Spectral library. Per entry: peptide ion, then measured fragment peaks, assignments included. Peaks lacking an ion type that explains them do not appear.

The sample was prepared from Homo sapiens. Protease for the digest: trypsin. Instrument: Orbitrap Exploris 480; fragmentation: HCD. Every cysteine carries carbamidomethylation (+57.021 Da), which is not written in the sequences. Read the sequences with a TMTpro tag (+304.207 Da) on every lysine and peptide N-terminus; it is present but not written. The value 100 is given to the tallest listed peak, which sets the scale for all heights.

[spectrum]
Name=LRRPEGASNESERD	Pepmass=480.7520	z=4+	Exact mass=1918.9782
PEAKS
112.087, 18 <immonium R-17>
217.082, 15 <internal ES>
273.120, 29 <y2-17>
290.146, 46 <y2>
319.537, 19 <b5(3+)>
338.544, 13 <b6(3+)>
357.241, 15 <b3-17(2+)>
391.234, 14 <b8(3+)>
401.178, 15 <y3-18>
419.189, 43 <y3>
429.248, 31 <b9(3+)>
470.289, 23 <b5-17(2+)>
472.265, 13 <b10(3+)>
476.496, 33 <parent-17(4+)>
476.747, 22 <parent-17(4+) M+1>
498.799, 51 <b6-17(2+)>
506.221, 100 <y4>
534.318, 38 <b7-17(2+)>
542.831, 13 <b7(2+)>
577.342, 18 <b8-18(2+)>
577.836, 21 <b8-17(2+)>
586.348, 17 <b8(2+)>
617.253, 23 <y5-18>
634.859, 18 <b9-17(2+)>
635.263, 35 <y5>
643.373, 38 <b9(2+)>
732.280, 12 <y6-17>
749.305, 20 <y6>
Conf.: 99%

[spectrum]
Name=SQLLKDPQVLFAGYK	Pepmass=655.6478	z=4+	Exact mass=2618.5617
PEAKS
120.081, 39 <immonium F>
136.076, 19 <immonium Y>
185.092, 4 <internal DP-28>
191.118, 5 <internal FA-28>
198.124, 3 <internal PQ-28>
213.087, 3 <internal DP>
219.113, 4 <internal FA>
226.119, 21 <internal PQ>
233.165, 5 <internal LF-28>
261.160, 3 <internal LF>
305.215, 12 <whole tag>
325.187, 8 <internal PQV>
341.146, 6 <internal DPQ>
392.247, 5 <b1>
451.320, 44 <y1>
520.305, 24 <b2>
548.337, 17 <internal KD>
589.891, 43 <b5(2+)>
605.395, 3 <a3>
614.384, 14 <y2>
616.360, 6 <b3-17>
633.389, 29 <b3>
647.405, 100 <b6(2+)>
661.421, 9 <internal LKD>
671.405, 37 <y3>
695.932, 4 <b7(2+)>
729.445, 3 <b4-17>
742.443, 19 <y4>
746.469, 11 <b4>
759.961, 42 <b8(2+)>
773.448, 5 <internal KDPQ>
809.495, 14 <b9(2+)>
866.037, 5 <b10(2+)>
889.511, 12 <y5>
1002.596, 3 <y6>
Conf.: 99%

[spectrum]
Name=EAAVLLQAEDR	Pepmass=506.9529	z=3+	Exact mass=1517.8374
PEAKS
112.087, 5 <immonium R-17>
158.092, 9 <y1-17>
172.108, 2 <internal QA-28>
173.092, 2 <internal AE-28>
175.119, 47 <y1>
183.076, 3 <internal AE-18>
199.180, 7 <internal LL-28>
200.103, 2 <internal QA>
201.087, 2 <internal AE>
227.175, 2 <internal LL>
242.150, 6 <internal LQ>
273.119, 8 <y2-17>
290.146, 20 <y2>
300.640, 6 <y5-18(2+)>
305.214, 4 <whole tag>
313.187, 2 <internal LQA>
401.178, 3 <y3-18>
402.161, 2 <y3-17>
406.262, 3 <a1>
419.188, 8 <y3>
434.257, 21 <b1>
473.199, 3 <y4-17>
477.299, 4 <a2>
490.225, 24 <y4>
505.294, 42 <b2>
548.336, 12 <a3>
576.331, 100 <b3>
600.273, 8 <y5-18>
601.256, 16 <y5-17>
618.284, 30 <y5>
647.405, 10 <a4>
675.399, 68 <b4>
731.368, 29 <y6>
788.484, 17 <b5>
844.452, 12 <y7>
Conf.: 99%

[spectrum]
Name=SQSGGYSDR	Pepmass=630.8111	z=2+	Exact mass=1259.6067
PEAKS
112.087, 16 <immonium R-17>
136.076, 26 <immonium Y>
157.108, 3 <y1-18>
158.092, 20 <y1-17>
175.119, 100 <y1>
273.120, 6 <y2-17>
290.146, 4 <y2>
305.215, 16 <whole tag>
360.151, 8 <y3-17>
364.252, 3 <a1>
377.178, 5 <y3>
392.246, 8 <b1>
520.306, 5 <b2>
607.337, 4 <b3>
654.284, 5 <y6>
721.380, 11 <b5>
741.317, 4 <y7>
Conf.: 99%